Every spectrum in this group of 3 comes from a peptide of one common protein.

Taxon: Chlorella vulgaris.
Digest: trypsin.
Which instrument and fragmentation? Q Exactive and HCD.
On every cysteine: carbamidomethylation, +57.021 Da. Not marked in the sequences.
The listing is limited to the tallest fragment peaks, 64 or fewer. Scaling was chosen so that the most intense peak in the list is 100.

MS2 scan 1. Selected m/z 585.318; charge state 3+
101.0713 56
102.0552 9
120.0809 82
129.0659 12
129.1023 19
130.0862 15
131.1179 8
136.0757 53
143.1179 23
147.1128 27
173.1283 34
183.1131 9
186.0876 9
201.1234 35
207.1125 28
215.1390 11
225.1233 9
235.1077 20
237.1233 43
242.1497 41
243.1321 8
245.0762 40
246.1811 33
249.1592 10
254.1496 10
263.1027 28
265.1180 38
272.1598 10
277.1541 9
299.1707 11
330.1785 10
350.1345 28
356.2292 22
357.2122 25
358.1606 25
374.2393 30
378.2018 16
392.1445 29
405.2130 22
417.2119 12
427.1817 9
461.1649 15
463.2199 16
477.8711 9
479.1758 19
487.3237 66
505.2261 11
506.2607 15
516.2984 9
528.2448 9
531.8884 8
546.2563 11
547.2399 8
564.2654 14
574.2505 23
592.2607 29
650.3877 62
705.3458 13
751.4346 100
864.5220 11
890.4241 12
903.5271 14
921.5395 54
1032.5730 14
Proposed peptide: LSFDELQGLTYLQVK (prob. 0.99)
Assigned peaks: {"y1": 147.1128, "y2": 246.1811, "y3": 374.2393, "y4": 487.3237, "y5": 650.3877, "y6": 751.4346, "y7": 864.5220, "y8": 921.5395, "b2": 201.1234, "b4": 463.2199, "b5": 592.2607, "b6": 705.3458, "b8": 890.4241, "y1-H2O": 129.1023, "y1-NH3": 130.0862, "y3-H2O": 356.2292, "y3-NH3": 357.2122, "y8-H2O": 903.5271, "y9-NH3": 1032.5730, "y9-H2O++": 516.2984, "b2-H2O": 183.1131, "b3-H2O": 330.1785, "b5-H2O": 574.2505, "a2": 173.1283, "a5": 564.2654, "QG internal": 186.0876, "SF-CO internal": 207.1125, "LT internal": 215.1390, "EL-H2O internal": 225.1233, "SF internal": 235.1077, "TY-CO internal": 237.1233, "LQ internal": 242.1497, "EL internal": 243.1321, "DE internal": 245.0762, "YL-CO internal": 249.1592, "GLT-H2O internal": 254.1496, "FD internal": 263.1027, "TY internal": 265.1180, "GLT internal": 272.1598, "YL internal": 277.1541, "LQG internal": 299.1707, "SFD internal": 350.1345, "DEL internal": 358.1606, "LTY internal": 378.2018, "FDE internal": 392.1445, "YLQ internal": 405.2130, "SFDE internal": 479.1758, "FDEL internal": 505.2261, "TYLQ internal": 506.2607, "immonium Q": 101.0713, "immonium E": 102.0552, "immonium F": 120.0809, "immonium Y": 136.0757}

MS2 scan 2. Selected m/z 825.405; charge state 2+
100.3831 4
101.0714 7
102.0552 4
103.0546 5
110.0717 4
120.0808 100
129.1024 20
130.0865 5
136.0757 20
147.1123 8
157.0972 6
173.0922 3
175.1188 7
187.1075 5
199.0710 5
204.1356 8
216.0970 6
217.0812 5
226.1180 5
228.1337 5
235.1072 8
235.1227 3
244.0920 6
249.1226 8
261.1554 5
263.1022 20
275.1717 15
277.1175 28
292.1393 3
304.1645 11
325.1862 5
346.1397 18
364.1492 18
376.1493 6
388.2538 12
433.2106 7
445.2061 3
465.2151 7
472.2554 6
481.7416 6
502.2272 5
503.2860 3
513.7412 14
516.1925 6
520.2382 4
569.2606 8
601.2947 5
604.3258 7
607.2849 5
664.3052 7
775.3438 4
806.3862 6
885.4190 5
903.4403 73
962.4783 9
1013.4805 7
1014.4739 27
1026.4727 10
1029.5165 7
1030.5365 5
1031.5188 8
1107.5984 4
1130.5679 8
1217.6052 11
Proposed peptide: GVFESVQPSDTDLGAK (prob. 0.99)
Assigned peaks: {"y1": 147.1123, "y3": 275.1717, "y4": 388.2538, "y5": 503.2860, "y6": 604.3258, "y8": 806.3862, "y9": 903.4403, "y11": 1130.5679, "y12": 1217.6052, "b2": 157.0972, "b3": 304.1645, "b4": 433.2106, "b5": 520.2382, "y1-NH3": 130.0865, "y9-H2O": 885.4190, "y10-H2O": 1013.4805, "y10-NH3": 1014.4739, "b5-H2O": 502.2272, "b6-H2O": 601.2947, "a2": 129.1024, "SV internal": 187.1075, "ES-H2O internal": 199.0710, "ES internal": 217.0812, "QP internal": 226.1180, "VQ internal": 228.1337, "FE-CO internal": 249.1226, "FE internal": 277.1175, "VQP internal": 325.1862, "FES-H2O internal": 346.1397, "FES internal": 364.1492, "PSDTD internal": 516.1925, "immonium Q": 101.0714, "immonium E": 102.0552, "immonium F": 120.0808}

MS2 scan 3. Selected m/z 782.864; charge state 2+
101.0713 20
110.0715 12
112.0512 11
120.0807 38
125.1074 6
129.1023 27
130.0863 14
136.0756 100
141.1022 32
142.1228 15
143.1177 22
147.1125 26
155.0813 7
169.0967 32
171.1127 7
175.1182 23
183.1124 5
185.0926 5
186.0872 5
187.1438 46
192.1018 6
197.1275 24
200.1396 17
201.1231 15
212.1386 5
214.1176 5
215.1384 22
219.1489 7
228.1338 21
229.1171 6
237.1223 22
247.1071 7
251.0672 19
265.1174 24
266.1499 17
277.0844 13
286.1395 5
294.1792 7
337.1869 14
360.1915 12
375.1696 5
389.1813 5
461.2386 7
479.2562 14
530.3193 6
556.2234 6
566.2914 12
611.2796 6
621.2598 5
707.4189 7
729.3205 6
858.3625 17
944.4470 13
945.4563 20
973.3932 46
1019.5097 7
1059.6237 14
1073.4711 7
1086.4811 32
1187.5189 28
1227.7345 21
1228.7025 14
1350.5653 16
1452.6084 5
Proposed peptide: LTYTLDEM[Dioxidation]SGQFK (prob. 0.90)
Assigned peaks: {"y1": 147.1125, "y2": 294.1792, "y5": 566.2914, "y6": 729.3205, "y7": 858.3625, "y8": 973.3932, "y10": 1187.5189, "b2": 215.1384, "y1-H2O": 129.1023, "y1-NH3": 130.0863, "b2-H2O": 197.1275, "b3-H2O": 360.1915, "b4-H2O": 461.2386, "a2": 187.1438, "GQ internal": 186.0872, "LD-CO internal": 201.1231, "LD internal": 229.1171, "TY-CO internal": 237.1223, "TY-H2O internal": 247.1071, "M[Dioxidation]S internal": 251.0672, "TY internal": 265.1174, "immonium Q": 101.0713, "immonium F": 120.0807, "immonium Y": 136.0756}

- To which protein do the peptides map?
  33kDa oxygen evolving protein of photosystem II (D9Q98_002581, A0A9D4TTL9).

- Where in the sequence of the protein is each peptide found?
  LSFDELQGLTYLQVK (58-72), LTYTLDEMSGQFK (134-146), GVFESVQPSDTDLGAK (266-281).

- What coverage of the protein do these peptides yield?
  15%, that is 44 of 297 residues.